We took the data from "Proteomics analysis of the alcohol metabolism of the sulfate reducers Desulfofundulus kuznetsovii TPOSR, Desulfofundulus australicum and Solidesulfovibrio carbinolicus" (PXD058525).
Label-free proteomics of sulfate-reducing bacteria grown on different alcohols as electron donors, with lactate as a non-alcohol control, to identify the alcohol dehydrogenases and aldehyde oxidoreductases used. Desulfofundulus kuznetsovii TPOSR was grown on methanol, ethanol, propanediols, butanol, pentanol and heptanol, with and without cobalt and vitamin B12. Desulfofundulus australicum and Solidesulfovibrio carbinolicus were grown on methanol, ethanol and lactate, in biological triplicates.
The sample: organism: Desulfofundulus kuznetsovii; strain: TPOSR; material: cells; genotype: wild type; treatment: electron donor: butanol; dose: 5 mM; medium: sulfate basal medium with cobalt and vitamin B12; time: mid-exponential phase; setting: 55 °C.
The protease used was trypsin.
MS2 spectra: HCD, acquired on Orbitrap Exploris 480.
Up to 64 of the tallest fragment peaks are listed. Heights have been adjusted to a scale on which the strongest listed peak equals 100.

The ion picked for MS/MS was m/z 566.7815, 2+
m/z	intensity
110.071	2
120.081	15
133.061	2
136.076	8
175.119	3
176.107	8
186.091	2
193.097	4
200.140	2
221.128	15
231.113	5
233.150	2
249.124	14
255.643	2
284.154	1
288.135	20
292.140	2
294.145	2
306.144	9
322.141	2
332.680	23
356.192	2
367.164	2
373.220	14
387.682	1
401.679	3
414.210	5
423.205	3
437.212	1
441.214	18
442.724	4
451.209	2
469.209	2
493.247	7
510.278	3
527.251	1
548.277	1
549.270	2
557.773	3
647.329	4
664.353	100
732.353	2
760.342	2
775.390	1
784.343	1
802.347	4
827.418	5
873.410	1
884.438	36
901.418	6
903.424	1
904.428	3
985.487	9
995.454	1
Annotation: 175.12 y1; 373.22 y3; 510.28 y4; 284.15 y5++; 664.35 y6; 332.68 y6++; 827.42 y7; 414.21 y7++; 884.44 y8; 442.72 y8++; 985.49 y9; 493.25 y9++; 249.12 b2; 306.14 b3; 469.21 b4; 760.34 b7; 356.19 y3-NH3; 647.33 y6-NH3; 231.11 b2-H2O; 288.14 b3-H2O; 221.13 a2; 441.21 a4; 557.77 parent-H2O++; 292.14 int PGH; 322.14 int TGY; 110.07 imm H; 120.08 imm F; 136.08 imm Y
Assignment: FTGYPGHPTR (near certain, 99%)
Intensity explained: 84% | Bond coverage: 8 of 9 | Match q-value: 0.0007 | Precursor neutral mass: 1131.548 Da | Order taken from the database: P8-T9